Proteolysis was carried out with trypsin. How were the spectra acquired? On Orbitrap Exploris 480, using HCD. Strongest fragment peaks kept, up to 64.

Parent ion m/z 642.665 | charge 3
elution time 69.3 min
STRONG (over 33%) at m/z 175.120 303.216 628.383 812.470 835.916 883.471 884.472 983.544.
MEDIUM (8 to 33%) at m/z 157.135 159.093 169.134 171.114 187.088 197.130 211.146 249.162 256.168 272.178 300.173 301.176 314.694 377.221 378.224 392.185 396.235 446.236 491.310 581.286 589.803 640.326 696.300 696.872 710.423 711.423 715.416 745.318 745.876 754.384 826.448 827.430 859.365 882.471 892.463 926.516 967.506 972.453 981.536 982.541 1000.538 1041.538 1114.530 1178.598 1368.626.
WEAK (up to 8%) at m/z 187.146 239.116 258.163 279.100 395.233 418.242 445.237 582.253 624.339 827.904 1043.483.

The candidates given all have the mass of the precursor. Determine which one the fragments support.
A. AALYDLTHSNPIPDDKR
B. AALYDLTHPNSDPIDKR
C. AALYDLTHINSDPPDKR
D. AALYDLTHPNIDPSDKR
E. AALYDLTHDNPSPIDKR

Final answer: E, AALYDLTHDNPSPIDKR.

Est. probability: 0.99
Explained peaks: 175.120 y1, 211.146 internal PI, 239.116 internal TH, 256.168 b3, 279.100 internal YD, 303.216 y2, 314.694 y5(2+), 392.185 internal LYD, 395.233 internal PSPI, 418.242 y3, 581.286 y10-NH3(2+), 589.803 y10(2+), 628.383 y5, 640.326 y11(2+), 696.872 y12(2+), 715.416 y6, 745.876 b14-H2O(2+), 754.384 y13(2+), 812.470 y7, 835.916 y14(2+), 892.463 y15(2+), 926.516 y8, 1041.538 y9, 1114.530 b10, 1178.598 y10